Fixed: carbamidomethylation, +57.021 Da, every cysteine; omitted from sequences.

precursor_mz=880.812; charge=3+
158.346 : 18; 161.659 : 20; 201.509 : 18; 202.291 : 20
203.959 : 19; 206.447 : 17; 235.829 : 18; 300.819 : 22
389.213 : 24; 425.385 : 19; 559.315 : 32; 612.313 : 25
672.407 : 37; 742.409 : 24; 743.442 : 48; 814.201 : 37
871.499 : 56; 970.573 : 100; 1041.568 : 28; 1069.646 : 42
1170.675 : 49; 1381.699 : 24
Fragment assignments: 389.213 y3 +VDR, 559.315 y5 +AV, 672.407 y6 +L, 743.442 y7 +A, 871.499 y8 +Q, 970.573 y9 +V, 1069.646 y10 +V, 1170.675 y11 +T, 742.409 b8, 1041.568 b11 +EAV, 1381.699 b15-H2O
Ranking: {"GTSLQAAIEAVEATGATVVQALAVVDR": "strong, 90%"}
Formula: C113H194N32O40; Theoretical neutral mass: 2639.4130 Da; Share of listed intensity explained: 66%; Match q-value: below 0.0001; From protein: Orotate phosphoribosyltransferase (pyrE, A0A0D8FVG3); Organism: Ferrimicrobium acidiphilum; Precursor neutral mass: 2639.414 Da

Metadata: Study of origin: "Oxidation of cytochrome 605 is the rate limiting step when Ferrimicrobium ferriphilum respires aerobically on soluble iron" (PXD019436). Taxon: Ferrimicrobium acidiphilum DSM 19497. Sample details: strain: DSM 19497; material: cells. The sample was digested using trypsin. The instrument in this experiment was Orbitrap Fusion; ions were fragmented by HCD.